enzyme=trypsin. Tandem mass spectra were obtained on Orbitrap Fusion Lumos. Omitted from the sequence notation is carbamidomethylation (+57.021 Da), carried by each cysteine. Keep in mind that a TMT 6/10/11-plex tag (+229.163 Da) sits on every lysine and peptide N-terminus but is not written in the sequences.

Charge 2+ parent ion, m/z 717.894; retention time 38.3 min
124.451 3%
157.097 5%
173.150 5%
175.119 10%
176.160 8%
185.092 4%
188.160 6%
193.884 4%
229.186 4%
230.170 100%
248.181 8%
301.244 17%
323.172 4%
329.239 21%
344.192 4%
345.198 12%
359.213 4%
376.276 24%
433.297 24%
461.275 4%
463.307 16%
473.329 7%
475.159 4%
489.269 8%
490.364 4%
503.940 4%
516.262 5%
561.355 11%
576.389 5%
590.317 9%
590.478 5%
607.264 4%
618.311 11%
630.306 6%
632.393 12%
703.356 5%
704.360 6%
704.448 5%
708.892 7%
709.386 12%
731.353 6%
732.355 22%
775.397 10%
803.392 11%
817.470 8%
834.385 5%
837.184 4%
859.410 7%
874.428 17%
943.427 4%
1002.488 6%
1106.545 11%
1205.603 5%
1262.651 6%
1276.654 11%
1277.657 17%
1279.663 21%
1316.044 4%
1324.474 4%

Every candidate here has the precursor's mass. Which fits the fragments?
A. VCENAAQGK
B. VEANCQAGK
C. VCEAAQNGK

VCENAAQGK, listed as A. The counts of b and y ions that match are 13 for A, 7 for B and 8 for C.

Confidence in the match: firm
Annotated peaks:
- 230.170: whole tag
- 376.276: y1
- 433.297: y2
- 732.355: b4
- 329.239: b1
- 874.428: b6
- 301.244: a1
- 632.393: y4
- 709.386: prec-NH3²⁺
- 803.392: b5
- 561.355: y3
- 618.311: b3
- 1106.545: y8
- 775.397: a5
- 590.317: a3
- 817.470: y6
- 489.269: b2
- 708.892: prec-H2O²⁺
- 704.360: a4
- 1002.488: b7
- 461.275: a2
- 475.159: internal-CENA
Apparently also in the isolation window: DGNNTQLSK (2+), giving y2 463.307, b3 516.262, y3 576.389, b4 630.306, y4 704.448, b5 731.353, b6 859.410